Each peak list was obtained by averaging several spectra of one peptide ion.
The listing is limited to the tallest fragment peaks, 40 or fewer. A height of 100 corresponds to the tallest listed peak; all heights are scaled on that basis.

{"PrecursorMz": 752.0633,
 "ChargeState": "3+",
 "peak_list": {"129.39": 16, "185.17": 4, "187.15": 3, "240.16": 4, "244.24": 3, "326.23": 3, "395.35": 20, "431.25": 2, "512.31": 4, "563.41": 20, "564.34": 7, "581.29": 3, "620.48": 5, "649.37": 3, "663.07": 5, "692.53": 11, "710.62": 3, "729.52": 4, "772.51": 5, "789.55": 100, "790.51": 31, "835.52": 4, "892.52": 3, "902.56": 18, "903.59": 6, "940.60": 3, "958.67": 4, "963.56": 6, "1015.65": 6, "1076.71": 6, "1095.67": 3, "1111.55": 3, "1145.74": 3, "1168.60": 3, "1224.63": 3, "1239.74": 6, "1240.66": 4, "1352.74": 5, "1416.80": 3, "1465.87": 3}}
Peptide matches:
* FEKPPEPDLDALLPEGFLAR - highly likely
Modifications: none
Chemical formula: C105H160N24O31
Theoretical neutral mass: 2253.1681 Da
Share of listed intensity explained: 73%
Bond coverage: 7 of 19
Stretches of unproven order: F1-D8, L9-D10, G16-R20
Ions assigned:
395.35 → y_7 2+
563.41 → y_5
564.34 → y_5 M+1
581.29 → b_5-H2O
620.48 → b_11 2+
692.53 → y_6
772.51 → y_7-NH3
789.55 → y_7
790.51 → y_7 M+1
902.56 → y_8
903.59 → y_8 M+1
940.60 → b_8
1015.65 → y_9
1168.60 → b_10
1239.74 → b_11
1240.66 → b_11 M+1
1352.74 → b_12
1465.87 → b_13

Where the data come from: The specimen is from Zea mays. Dissociation method: HCD. Expect fragment mass errors of up to 0.5 m/z.